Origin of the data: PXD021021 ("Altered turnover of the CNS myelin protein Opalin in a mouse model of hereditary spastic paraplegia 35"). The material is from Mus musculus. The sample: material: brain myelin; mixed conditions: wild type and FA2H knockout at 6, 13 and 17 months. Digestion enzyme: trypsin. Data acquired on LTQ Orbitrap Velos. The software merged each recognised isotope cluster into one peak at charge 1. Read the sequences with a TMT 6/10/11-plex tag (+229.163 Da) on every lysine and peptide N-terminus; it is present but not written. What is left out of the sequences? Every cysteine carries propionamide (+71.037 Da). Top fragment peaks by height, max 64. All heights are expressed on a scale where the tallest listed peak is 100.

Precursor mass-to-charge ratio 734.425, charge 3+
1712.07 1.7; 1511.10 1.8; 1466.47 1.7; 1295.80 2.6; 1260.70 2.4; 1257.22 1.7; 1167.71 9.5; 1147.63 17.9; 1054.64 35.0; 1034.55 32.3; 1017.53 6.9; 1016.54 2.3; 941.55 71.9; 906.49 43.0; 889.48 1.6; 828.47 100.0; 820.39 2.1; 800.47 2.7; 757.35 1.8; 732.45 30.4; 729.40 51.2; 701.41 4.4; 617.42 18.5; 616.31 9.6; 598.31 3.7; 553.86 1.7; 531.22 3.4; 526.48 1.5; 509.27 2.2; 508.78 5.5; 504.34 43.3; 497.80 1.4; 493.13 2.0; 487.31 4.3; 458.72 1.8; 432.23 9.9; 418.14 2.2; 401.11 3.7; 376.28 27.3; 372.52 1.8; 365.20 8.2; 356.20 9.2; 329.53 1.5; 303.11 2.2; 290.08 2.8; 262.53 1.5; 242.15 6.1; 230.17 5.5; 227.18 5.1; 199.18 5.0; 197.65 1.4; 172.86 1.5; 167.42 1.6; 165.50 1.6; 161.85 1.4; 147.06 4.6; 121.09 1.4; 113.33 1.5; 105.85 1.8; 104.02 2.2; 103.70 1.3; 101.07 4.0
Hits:
#1 SDPSIVLLLQCDIQK	very strong, 99%
Calculated mass: 2200.2543 Da
Explained intensity: 88%
Bond coverage: 12 of 14
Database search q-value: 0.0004
Protein match: Visinin-like protein 1 (Vsnl1, P62761)
Peaks accounted for: 101.07 -> immonium Q, 199.18 -> internal LL-CO, 227.18 -> internal LL, 230.17 -> whole tag, 242.15 -> internal LQ, 290.08 -> internal CD, 376.28 -> y1, 418.14 -> internal QCD, 432.23 -> b2, 487.31 -> y2-NH3, 504.34 -> y2, 508.78 -> y6-H2O 2+, 531.22 -> internal LQCD, 598.31 -> b4-H2O, 616.31 -> b4, 617.42 -> y3, 701.41 -> a5, 729.40 -> b5, 732.45 -> y4, 800.47 -> a6, 828.47 -> b6, 906.49 -> y5, 941.55 -> b7, 1016.54 -> y6-H2O, 1017.53 -> y6-NH3, 1034.55 -> y6, 1054.64 -> b8, 1147.63 -> y7, 1167.71 -> b9